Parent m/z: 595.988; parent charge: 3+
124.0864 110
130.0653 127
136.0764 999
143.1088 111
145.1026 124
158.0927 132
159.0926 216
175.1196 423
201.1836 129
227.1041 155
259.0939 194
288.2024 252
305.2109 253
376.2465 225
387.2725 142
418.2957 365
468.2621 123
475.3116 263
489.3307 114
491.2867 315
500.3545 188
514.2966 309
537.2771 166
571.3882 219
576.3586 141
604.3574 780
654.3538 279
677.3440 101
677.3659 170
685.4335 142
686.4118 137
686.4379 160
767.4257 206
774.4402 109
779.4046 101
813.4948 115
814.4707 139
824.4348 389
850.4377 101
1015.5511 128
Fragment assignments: 175.1196 -> y_1 +R; 288.2024 -> y_2 +L; 514.2966 -> y_4 +PE; 677.3659 -> y_5 +Y; 491.2867 -> b_1 +(itraq8)-W; 654.3538 -> b_2 +Y; 767.4257 -> b_3 +L; 158.0927 -> y_1-NH3; 136.0764 -> imm Y; 159.0926 -> imm W; 305.2109 -> intact tag
Best candidate: (itraq8)-WYLENVYPELR
Confidence: 0.99
Calculated monoisotopic mass: 1784.9404 Da
Explained intensity: 40%
Measured neutral mass: 1784.942 Da
Order taken from the database: E4-V6, P8-E9

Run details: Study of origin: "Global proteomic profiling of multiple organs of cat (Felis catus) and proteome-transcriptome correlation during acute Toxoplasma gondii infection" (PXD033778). Organism of origin: Felis catus. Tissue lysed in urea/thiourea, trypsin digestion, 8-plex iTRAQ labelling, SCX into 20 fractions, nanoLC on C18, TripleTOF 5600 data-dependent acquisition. Sample details: time: 7 days post-infection. The proteins had been digested by trypsin. Measured on TripleTOF 5600.